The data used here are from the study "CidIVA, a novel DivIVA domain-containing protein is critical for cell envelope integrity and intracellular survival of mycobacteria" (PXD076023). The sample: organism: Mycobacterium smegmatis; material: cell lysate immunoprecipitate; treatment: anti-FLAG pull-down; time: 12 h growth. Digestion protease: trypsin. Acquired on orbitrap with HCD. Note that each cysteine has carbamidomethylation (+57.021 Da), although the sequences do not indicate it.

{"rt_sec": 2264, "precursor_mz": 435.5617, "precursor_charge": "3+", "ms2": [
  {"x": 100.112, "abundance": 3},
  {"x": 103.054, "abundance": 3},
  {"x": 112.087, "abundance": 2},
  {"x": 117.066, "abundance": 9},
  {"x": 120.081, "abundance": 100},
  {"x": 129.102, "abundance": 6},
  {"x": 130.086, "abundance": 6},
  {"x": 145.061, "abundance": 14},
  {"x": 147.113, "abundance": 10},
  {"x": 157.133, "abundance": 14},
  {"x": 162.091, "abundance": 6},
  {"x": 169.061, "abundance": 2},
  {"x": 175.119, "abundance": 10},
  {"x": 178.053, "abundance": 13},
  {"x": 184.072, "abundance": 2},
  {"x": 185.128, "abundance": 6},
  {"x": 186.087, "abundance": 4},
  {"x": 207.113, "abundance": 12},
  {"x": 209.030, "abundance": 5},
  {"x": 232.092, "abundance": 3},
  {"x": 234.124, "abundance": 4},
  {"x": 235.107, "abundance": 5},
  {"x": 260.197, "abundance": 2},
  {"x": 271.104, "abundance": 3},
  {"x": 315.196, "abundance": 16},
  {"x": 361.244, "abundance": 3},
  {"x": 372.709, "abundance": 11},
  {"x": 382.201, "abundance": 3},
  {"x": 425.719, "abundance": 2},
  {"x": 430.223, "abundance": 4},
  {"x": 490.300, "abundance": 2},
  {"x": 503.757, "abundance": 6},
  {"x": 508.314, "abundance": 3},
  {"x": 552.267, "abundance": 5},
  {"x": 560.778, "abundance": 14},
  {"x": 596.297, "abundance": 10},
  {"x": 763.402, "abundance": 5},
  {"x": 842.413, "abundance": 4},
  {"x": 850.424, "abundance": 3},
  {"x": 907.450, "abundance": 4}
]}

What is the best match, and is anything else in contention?
1. LANFDDANLRR (prob. 0.99)

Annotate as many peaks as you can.
y1 at 175.119 | y5²⁺ at 315.196 | y6²⁺ at 372.709 | y7²⁺ at 430.223 | y8²⁺ at 503.757 | y9²⁺ at 560.778 | y10²⁺ at 596.297 | b2 at 185.128 | y7-NH3 at 842.413 | y9-NH3²⁺ at 552.267 | a2 at 157.133 | int. AN at 186.087 | immonium R-NH3 at 112.087 | immonium F at 120.081

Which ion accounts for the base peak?
At m/z 120.081: immonium F, corresponding to the immonium ion of phenylalanine.

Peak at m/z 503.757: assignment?
m/z 503.757 is y8²⁺: the last 8 residues (FDDANLRR), charge 2+.

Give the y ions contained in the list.
y1, y5, y6, y7, y8, y9 and y10.